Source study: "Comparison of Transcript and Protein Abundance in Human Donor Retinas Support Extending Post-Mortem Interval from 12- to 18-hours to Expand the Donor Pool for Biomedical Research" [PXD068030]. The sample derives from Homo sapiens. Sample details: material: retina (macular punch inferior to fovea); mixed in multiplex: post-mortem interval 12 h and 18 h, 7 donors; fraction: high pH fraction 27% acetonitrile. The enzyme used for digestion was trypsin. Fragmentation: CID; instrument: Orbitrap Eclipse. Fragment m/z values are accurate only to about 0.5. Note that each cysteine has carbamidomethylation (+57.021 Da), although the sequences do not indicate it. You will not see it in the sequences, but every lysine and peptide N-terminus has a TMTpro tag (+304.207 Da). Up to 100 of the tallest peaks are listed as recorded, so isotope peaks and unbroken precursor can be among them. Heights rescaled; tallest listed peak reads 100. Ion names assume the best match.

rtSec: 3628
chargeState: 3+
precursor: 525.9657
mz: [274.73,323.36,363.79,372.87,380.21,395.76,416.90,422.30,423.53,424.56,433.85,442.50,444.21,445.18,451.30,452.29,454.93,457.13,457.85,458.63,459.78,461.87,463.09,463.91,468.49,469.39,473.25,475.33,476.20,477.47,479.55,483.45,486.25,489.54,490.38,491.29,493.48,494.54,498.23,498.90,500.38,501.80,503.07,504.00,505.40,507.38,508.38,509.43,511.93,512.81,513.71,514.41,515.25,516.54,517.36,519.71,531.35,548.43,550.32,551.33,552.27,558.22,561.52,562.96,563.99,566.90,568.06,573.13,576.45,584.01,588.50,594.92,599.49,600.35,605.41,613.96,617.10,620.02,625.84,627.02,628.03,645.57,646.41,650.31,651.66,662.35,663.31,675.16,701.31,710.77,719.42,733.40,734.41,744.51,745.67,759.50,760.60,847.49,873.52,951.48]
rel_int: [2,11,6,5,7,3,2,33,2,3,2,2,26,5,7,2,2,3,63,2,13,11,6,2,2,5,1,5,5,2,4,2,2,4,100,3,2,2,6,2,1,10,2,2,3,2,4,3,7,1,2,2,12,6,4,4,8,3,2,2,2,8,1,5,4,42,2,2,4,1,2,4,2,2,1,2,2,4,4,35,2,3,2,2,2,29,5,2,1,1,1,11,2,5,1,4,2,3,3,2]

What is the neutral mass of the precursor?
Taking the proton mass 1.00728 off the m/z and then multiplying by 3 gives 1574.875 Da.

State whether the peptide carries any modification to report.
No.

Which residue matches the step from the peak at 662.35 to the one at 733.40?
For a gap of 71.05, the match is alanine (A), with residue mass 71.04.

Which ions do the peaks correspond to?
457.85 (b7^2) | 566.90 (b9^2) | 422.30 (b6^2) | 662.35 (y6) | 444.21 (y4) | 515.25 (y5) | 733.40 (y7) | 531.35 (b8^2) | 498.23 (y5-NH3) | 445.18 (y4 isotope) | 744.51 (b5) | 663.31 (y6 isotope) | 734.41 (y7 isotope) | 745.67 (b5 isotope)

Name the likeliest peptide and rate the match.
GPITAVAFAPDGR
Match probability: 98%
Could also be: none close